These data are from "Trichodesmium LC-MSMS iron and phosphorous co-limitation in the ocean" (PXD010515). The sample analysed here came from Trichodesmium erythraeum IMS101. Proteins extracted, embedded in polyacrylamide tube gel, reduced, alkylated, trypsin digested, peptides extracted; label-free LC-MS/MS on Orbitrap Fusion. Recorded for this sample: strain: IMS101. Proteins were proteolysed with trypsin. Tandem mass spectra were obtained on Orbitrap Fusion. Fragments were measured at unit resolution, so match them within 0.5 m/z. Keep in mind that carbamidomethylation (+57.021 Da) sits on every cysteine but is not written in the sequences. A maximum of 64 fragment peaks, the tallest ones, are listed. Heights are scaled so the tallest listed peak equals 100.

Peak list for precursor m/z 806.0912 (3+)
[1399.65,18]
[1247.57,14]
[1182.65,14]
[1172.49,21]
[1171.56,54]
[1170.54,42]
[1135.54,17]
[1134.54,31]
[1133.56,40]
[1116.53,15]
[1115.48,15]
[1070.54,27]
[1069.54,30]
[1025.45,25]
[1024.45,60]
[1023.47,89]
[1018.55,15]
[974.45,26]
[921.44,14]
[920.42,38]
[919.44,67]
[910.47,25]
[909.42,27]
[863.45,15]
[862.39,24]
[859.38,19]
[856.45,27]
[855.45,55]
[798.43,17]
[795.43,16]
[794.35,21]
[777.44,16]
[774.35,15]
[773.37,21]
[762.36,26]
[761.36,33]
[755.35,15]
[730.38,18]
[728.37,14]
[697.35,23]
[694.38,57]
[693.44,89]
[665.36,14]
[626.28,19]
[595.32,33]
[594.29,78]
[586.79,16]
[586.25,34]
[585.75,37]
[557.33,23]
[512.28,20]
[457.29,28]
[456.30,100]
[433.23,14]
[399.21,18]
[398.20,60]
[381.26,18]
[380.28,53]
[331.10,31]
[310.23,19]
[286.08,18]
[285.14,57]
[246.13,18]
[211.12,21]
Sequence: HFLPVVTDNFIDVGTGM(+15.99)TPLVK
Probability: 0.99
PTMs: oxidation on M17 | Precursor error: +0.4 ppm | Share of listed intensity explained: 56% | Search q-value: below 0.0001 | Species: Trichodesmium erythraeum | Observed mass: 2415.252 Da | Order not fixed by the main ion series: H1-F2, P4-V5, G16-M17, P19-L20, V21-K22
Annotated peaks: 246.13 y2; 285.14 b2; 398.20 b3; 399.21 b3 M+1; 456.30 y4; 457.29 y4 M+1; 512.28 b9^2+; 557.33 y5; 585.75 b10^2+; 594.29 b5; 595.32 b5 M+1; 665.36 a6; 693.44 b6; 697.35 y13^2+; 761.36 y7; 794.35 b7; 862.39 y8; 863.45 y8 M+1; 909.42 b8; 919.44 y9; 920.42 y9 M+1; 1018.55 y10; 1023.47 b9; 1024.45 b9 M+1; 1133.56 y11; 1134.54 y11 M+1; 1170.54 b10